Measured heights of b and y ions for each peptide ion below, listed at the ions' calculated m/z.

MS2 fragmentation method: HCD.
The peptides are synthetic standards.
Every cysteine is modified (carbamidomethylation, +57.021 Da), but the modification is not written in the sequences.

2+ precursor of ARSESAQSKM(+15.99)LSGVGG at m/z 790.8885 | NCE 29
228.146=0.128 b2
376.183=0.128 y5
444.220=0.179 b4
489.267=0.103 y6
531.252=0.154 b5
546.759=0.205 b10(2+)
602.289=0.308 b6
603.301=0.308 b11(2+)
636.302=0.205 y7
646.817=0.282 b12(2+)
675.328=0.308 b13(2+)
724.862=0.667 b14(2+)
730.348=1.000 b7
753.372=0.128 b15(2+)
817.380=0.385 b8
851.429=0.103 y9
945.475=0.795 b9
1092.510=0.205 b10
1205.594=0.154 b11

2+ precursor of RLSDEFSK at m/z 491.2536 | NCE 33
147.113=0.410 y1
234.145=0.380 y2
270.192=0.020 b2
357.224=0.030 b3
381.213=0.090 y3
413.203=0.020 y7(2+)
418.201=0.020 b7(2+)
472.251=0.660 b4
510.256=0.070 y4
601.294=1.000 b5
712.315=0.020 y6
748.362=0.380 b6
825.399=0.030 y7
835.394=0.220 b7

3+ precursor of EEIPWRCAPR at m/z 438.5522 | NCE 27
259.092=0.040 b2
330.174=0.020 y5(2+)
423.214=0.100 y6(2+)
471.740=1.000 y7(2+)
528.282=0.120 y8(2+)
592.803=0.030 y9(2+)

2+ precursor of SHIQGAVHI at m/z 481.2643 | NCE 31
132.102=0.130 y1
225.098=1.000 b2
269.161=0.530 y2
338.182=0.260 b3
415.717=0.110 b8(2+)
437.748=0.070 y8(2+)
496.288=0.140 y5
594.299=0.170 b6
624.346=0.130 y6
693.368=0.220 b7
737.430=0.270 y7